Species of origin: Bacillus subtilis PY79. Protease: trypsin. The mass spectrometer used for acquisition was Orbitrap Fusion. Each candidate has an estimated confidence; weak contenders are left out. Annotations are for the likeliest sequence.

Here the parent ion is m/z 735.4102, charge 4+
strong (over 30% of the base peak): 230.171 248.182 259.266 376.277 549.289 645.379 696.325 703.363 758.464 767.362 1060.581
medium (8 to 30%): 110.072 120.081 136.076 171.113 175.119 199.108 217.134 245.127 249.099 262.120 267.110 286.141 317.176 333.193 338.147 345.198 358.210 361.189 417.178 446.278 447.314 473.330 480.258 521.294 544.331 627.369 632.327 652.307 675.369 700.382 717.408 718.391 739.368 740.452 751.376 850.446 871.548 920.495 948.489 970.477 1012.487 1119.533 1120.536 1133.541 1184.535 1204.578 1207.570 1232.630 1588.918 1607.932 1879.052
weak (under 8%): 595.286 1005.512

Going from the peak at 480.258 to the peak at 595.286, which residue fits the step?
Gap of 115.028 observed, consistent with residue mass 115.027 for asparagine (N) with deamidation.

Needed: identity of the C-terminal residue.
Residue: arginine (R).

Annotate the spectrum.
230.171 whole tag
758.464 b6
1060.581 y10
645.379 b5
1879.052 b17
110.072 immonium H
652.307 y6
627.369 b5-H2O
175.119 y1
871.548 b7
480.258 y4
120.081 immonium F
751.376 y7
740.452 b6-H2O
850.446 y8
1232.630 y12
544.331 b4
1607.932 b14
595.286 y5

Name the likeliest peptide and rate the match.
  (tmt)-GSVATLLVQTGTLHVGDPIVVGN(deam)TFGR (prob. 98%)

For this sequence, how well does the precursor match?
We calculate m/z 735.4104, so the error is -0.3 ppm.